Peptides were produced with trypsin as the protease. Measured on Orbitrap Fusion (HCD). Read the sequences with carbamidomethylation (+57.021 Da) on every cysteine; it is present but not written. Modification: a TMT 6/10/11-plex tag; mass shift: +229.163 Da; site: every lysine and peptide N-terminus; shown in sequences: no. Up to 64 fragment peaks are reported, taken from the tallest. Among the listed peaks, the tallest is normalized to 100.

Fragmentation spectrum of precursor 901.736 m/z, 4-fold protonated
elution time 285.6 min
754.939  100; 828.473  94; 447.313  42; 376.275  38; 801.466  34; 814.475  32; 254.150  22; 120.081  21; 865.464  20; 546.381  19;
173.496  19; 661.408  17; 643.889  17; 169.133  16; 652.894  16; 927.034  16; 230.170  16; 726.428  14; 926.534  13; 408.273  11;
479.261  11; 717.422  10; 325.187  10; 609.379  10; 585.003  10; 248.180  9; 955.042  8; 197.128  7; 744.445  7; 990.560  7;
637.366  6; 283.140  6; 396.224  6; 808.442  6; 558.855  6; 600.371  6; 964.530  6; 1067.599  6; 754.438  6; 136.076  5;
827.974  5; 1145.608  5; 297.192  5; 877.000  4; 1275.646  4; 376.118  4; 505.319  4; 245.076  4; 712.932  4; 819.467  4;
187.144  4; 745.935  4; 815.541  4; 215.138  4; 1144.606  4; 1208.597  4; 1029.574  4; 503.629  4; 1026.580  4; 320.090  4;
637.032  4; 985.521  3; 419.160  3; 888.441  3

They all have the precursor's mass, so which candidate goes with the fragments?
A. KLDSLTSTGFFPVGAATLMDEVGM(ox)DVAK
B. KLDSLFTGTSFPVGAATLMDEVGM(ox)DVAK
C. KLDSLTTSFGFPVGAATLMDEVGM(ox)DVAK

C, sequence KLDSLTTSFGFPVGAATLMDEVGM(ox)DVAK. Matches (b and y ions) = 18 for A, 16 for B and 20 for C.

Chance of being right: 99%
Assigned peaks:
ion	m/z
y1	376.275
y2	447.313
y3	546.381
y4	661.408
y5	808.442
y6	865.464
y7	964.530
y9	1208.597
b3	815.541
b3²⁺	408.273
b6²⁺	558.855
b7²⁺	609.379
b8²⁺	652.894
b9²⁺	726.428
b10²⁺	754.939
b11²⁺	828.473
b12²⁺	877.000
b13²⁺	926.534
b14²⁺	955.042
b15²⁺	990.560
y5-CH4SO	744.445
y6-CH4SO	801.466
y8-CH4SO	1029.574
y9-CH4SO	1144.606
y10-CH4SO	1275.646
b7-H2O²⁺	600.371
b8-H2O²⁺	643.889
b9-H2O²⁺	717.422
b10-H2O²⁺	745.935
b11-H2O²⁺	819.467
b17-H2O²⁺	1067.599
int(PV-CO)	169.133
int(LT-CO)	187.144
int(PV)	197.128
int(LT)	215.138
int(DE)	245.076
int(PVG)	254.150
int(GM(ox)D)	320.090
int(PVGA)	325.187
int(MDE)	376.118
int(PVGAA)	396.224
int(VGM(ox)D)	419.160
Imm-F	120.081
cleaved tag	230.170
b13²⁺ M+1	927.034
y9-CH4SO M+1	1145.608